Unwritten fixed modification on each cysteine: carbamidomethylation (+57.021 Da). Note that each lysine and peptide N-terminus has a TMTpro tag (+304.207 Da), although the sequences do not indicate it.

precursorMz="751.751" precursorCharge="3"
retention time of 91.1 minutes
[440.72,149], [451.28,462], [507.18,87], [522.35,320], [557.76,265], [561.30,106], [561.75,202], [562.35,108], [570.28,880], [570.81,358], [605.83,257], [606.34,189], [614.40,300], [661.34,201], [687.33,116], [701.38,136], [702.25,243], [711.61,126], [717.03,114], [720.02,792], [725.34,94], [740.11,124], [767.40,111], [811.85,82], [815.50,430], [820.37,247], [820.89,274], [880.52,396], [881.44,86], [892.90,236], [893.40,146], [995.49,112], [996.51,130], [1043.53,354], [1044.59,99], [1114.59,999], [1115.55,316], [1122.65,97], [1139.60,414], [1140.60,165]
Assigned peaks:
y_1: 451.28
b_7++: 557.76
y_7-H2O++: 561.30
y_7++: 570.28
y_8++: 605.83
y_2: 614.40
y_9++: 687.33
y_3: 701.38
b_10++: 720.02
b_4: 767.40
y_4: 815.50
b_12++: 820.89
b_5: 880.52
b_5 isotope: 881.44
b_13-H2O++: 892.90
b_6: 1043.53
b_6 isotope: 1044.59
b_7: 1114.59
b_7 isotope: 1115.55
y_7: 1139.60
y_7 isotope: 1140.60
Proposed peptides: {"DFSLLYAPNINSYK": 0.99}
PTMs: only the fixed ones | Calculated mass: 2252.2338 Da | Share of listed intensity explained: 70% | Cleavages seen: 8 of 13 | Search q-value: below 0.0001

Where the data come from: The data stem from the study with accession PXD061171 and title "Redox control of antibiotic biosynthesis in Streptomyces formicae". The specimen is from Streptomyces formicae. For digestion, trypsin was used. Run on Orbitrap Eclipse, fragmented with CID. Expect fragment mass errors of up to 0.5 m/z.